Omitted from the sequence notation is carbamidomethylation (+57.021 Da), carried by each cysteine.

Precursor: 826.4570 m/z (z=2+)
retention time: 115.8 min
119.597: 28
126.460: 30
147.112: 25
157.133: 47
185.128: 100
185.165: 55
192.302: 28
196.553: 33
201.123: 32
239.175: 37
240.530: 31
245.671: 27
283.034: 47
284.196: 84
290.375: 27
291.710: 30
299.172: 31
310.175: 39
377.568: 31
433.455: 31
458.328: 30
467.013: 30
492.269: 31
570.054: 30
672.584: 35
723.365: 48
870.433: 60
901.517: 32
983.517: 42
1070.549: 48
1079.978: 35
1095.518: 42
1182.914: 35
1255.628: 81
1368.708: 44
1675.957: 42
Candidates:
1. IAVIGQSLFGQEVYK: high, 99%
Modified residues: none; Precursor mass error: +0.8 ppm; Bonds covered: 9 of 14; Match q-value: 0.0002; Organism: Sparus aurata; Order taken from the database: I1-A2, G5-Q6, G10-V13
Annotated peaks:
* 185.128 = b2
* 284.196 = b3
* 1255.628 = y11
* 870.433 = y7
* 1070.549 = y9
* 723.365 = y6
* 157.133 = a2
* 1368.708 = y12
* 983.517 = y8
* 310.175 = y2
* 201.123 = internal SL
* 299.172 = internal IGQ
* 147.112 = y1

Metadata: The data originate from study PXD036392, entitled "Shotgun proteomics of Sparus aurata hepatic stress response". Sample source (organism): Sparus aurata. The sample: material: liver; trial: net handling; time: 45 days. The proteins underwent trypsin digestion. Instrument = Q Exactive.